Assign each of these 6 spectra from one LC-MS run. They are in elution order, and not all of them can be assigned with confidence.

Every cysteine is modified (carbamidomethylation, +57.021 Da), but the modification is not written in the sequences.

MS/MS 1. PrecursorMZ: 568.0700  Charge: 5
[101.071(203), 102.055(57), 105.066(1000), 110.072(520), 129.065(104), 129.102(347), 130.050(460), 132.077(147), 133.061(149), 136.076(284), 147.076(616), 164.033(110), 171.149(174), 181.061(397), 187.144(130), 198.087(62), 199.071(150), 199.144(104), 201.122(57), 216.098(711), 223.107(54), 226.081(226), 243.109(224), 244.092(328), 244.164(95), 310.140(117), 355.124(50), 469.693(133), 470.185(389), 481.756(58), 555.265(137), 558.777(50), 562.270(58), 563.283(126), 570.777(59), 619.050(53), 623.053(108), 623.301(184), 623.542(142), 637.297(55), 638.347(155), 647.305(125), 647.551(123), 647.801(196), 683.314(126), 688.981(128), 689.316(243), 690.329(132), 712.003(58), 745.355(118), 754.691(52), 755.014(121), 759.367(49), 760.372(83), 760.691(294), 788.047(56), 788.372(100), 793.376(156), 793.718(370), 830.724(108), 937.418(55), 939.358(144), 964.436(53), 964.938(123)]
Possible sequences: {"SQNQVTIHSQDQEHGHKEN[Deamidated]KISYQ": 0.50, "SQNQVTIHSQDQ[Deamidated]EHGHKENKISYQ": 0.15, "SQNQVTIHSQ[Deamidated]DQEHGHKENKISYQ": 0.10}
Fragment assignments for the leading candidate:
101.071 → Q immonium
102.055 → E immonium
110.072 → H immonium
129.065 → y1-H2O
130.050 → y1-NH3
136.076 → Y immonium
147.076 → y1
198.087 → b2-H2O
199.071 → b2-NH3
216.098 → b2
310.140 → y2
638.347 → y5
689.316 → y17+++
760.691 → y19+++
793.718 → y20+++
964.938 → y16++

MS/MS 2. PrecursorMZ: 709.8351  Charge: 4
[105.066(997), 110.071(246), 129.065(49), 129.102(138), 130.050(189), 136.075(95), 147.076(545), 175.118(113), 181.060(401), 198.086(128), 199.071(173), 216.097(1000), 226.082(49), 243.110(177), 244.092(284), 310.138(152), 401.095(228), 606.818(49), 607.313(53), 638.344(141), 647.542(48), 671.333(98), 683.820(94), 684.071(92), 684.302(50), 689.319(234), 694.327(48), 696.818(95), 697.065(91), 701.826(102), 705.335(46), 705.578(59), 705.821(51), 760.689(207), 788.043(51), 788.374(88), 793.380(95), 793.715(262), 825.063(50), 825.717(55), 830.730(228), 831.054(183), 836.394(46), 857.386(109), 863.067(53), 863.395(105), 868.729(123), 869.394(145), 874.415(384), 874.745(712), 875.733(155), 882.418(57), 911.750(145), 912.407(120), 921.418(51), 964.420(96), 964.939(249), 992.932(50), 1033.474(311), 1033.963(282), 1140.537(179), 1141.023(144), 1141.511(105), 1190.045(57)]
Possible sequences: {"SQNQVTIHSQDQEHGHKEN[Deamidated]KISYQ": 0.99}
Error: -2.1 ppm
Protein: Semenogelin-2 (SEMG2, Q02383)
Residues: 326-349
Fragment assignments:
110.071 → H immonium
129.065 → y1-H2O
130.050 → y1-NH3
136.075 → Y immonium
147.076 → y1
198.086 → b2-H2O
199.071 → b2-NH3
216.097 → b2
243.110 → internal QN
244.092 → internal QD
310.138 → y2
638.344 → y5
671.333 → y11++
683.820 → b12++
689.319 → y17+++
705.335 → prec-H2O++++
705.578 → prec-NH3++++
760.689 → y19+++
793.715 → y20+++
836.394 → y21+++
857.386 → y14++
874.415 → y22+++
874.745 → y22+++ isotope
882.418 → y7
912.407 → y15-H2O++
921.418 → y15++
964.939 → y16++
1033.474 → y17++
1033.963 → b18-NH3++
1140.537 → y19++

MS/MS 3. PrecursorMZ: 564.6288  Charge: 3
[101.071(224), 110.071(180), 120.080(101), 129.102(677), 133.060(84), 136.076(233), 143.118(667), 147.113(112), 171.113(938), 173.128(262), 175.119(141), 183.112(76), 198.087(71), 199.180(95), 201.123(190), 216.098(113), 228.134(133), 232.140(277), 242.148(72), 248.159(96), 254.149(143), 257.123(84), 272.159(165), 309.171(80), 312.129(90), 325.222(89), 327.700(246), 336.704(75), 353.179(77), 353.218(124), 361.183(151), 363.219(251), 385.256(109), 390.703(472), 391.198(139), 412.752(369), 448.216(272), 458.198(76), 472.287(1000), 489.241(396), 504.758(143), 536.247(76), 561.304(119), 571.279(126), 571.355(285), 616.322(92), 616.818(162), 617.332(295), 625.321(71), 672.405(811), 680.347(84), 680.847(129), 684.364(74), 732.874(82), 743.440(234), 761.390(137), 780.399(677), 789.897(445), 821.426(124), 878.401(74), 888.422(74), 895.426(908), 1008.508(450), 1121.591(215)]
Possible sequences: {"LGGSQQLLN[Deamidated]YKQEGR": 0.99}
Error: +0.4 ppm
Protein: Semenogelin-2 (SEMG2, Q02383)
Residues: 100-114
Fragment assignments:
101.071 → Q immonium
136.076 → Y immonium
143.118 → a2
171.113 → b2
175.119 → y1
198.087 → internal SQ-H2O
216.098 → internal SQ
228.134 → b3
232.140 → y2
242.148 → internal QL
257.123 → internal QQ
309.171 → y5++
361.183 → y3
390.703 → y6++
448.216 → y7++
489.241 → y4
504.758 → y8++
561.304 → y9++
571.279 → b6
616.322 → y10-H2O++
616.818 → y10-NH3++
617.332 → y5
680.347 → y11-H2O++
680.847 → y11-NH3++
684.364 → b7
732.874 → y12++
761.390 → y13++
780.399 → y6
789.897 → y14++
878.401 → y7-NH3
895.426 → y7
1008.508 → y8
1121.591 → y9

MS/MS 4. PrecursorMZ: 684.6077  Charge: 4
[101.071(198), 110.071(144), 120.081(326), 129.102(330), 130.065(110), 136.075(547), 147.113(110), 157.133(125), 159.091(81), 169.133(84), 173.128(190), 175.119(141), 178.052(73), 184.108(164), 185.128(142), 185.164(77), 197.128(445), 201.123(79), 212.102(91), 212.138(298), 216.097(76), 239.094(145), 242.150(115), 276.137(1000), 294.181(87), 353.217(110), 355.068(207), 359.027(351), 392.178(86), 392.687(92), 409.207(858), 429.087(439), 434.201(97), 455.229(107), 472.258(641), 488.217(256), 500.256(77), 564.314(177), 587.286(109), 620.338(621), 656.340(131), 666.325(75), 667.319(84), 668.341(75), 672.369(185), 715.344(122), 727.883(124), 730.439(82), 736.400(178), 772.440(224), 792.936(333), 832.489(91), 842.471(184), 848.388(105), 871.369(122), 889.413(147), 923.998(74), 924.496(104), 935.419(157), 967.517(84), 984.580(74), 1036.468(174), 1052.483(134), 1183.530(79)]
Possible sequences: {"RTQGGSQSSYVLQTEELVVNKQQR": 0.99}
Error: +0.7 ppm
Protein: Semenogelin-2 (SEMG2, Q02383)
Residues: 185-208
Fragment assignments:
101.071 → Q immonium
136.075 → Y immonium
175.119 → y1
392.687 → b8-H2O++
472.258 → a5
500.256 → b5
587.286 → b6
656.340 → y5-NH3
672.369 → y11++
715.344 → b7
727.883 → y12-NH3++
736.400 → y12++
772.440 → y6
792.936 → y13++
842.471 → y14++
889.413 → b9
923.998 → y15++
924.496 → y15++ isotope
967.517 → y16++
984.580 → y8
1052.483 → b10

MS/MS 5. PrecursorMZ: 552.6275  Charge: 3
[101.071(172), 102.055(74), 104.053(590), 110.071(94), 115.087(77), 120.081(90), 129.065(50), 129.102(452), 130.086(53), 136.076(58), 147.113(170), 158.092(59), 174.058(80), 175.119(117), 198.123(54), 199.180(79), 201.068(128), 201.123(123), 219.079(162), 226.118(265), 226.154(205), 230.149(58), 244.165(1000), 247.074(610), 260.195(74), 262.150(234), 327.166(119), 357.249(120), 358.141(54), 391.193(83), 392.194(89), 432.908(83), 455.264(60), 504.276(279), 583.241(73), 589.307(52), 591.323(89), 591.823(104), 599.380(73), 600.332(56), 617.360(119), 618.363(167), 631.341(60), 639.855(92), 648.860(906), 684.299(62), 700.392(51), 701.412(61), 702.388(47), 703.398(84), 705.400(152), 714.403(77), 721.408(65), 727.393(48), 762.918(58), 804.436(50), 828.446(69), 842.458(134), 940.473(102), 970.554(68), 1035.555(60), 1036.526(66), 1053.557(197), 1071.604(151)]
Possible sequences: {"MDIPQTKQDLELPK": 0.99}
Error: +0.4 ppm
Protein: Glycodelin (PAEP, P09466)
Residues: 19-32
Fragment assignments:
101.071 → Q immonium
102.055 → E immonium
104.053 → M immonium
129.102 → y1-H2O
130.086 → y1-NH3
147.113 → y1
198.123 → internal PQ-CO
219.079 → a2
226.118 → internal PQ
226.154 → y2-H2O
230.149 → internal TK
244.165 → y2
247.074 → b2
327.166 → internal PQT
357.249 → y3
432.908 → y11+++
455.264 → internal PQTK
591.323 → y10-H2O++
591.823 → y10-NH3++
599.380 → y5
600.332 → y10++
639.855 → y11-H2O++
648.860 → y11++
705.400 → y12++
714.403 → y6
762.918 → y13++
842.458 → y7
970.554 → y8
1071.604 → y9

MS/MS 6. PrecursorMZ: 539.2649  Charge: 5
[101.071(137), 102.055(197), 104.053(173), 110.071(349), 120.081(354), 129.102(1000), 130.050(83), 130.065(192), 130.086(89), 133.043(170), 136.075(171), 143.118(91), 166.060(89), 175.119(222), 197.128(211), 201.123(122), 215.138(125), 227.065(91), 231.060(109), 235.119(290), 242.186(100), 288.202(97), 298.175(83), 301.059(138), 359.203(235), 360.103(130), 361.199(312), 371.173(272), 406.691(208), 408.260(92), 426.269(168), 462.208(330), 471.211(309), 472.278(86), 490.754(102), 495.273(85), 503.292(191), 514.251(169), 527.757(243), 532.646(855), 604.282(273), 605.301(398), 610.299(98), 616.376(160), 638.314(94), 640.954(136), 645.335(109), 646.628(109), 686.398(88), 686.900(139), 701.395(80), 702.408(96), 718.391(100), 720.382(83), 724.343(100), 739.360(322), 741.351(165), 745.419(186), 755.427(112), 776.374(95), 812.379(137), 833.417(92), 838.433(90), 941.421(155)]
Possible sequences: {"KIPSITDPHFIDNCIEAHNEWR": 0.99}
Error: +0.6 ppm
Protein: GLIPR1-like protein 1 (GLIPR1L1, Q6UWM5)
Residues: 24-45
Fragment assignments:
102.055 → E immonium
110.071 → H immonium
120.081 → F immonium
133.043 → C(cam) immonium
175.119 → y1
242.186 → b2
298.175 → internal IPS
361.199 → y2
371.173 → y5++
406.691 → y6++
408.260 → b4-H2O
426.269 → b4
462.208 → y7-H2O++
471.211 → y7++
495.273 → b9++
514.251 → internal PSITD
527.757 → y8++
604.282 → y4
610.299 → internal PHFID
646.628 → y15+++
724.343 → internal PHFIDN
741.351 → y5
755.427 → b7
812.379 → y6
941.421 → y7

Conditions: Source species: Homo sapiens. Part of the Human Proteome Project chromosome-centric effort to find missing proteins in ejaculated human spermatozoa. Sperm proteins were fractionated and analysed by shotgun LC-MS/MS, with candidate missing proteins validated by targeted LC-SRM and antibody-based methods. Fragmented using HCD.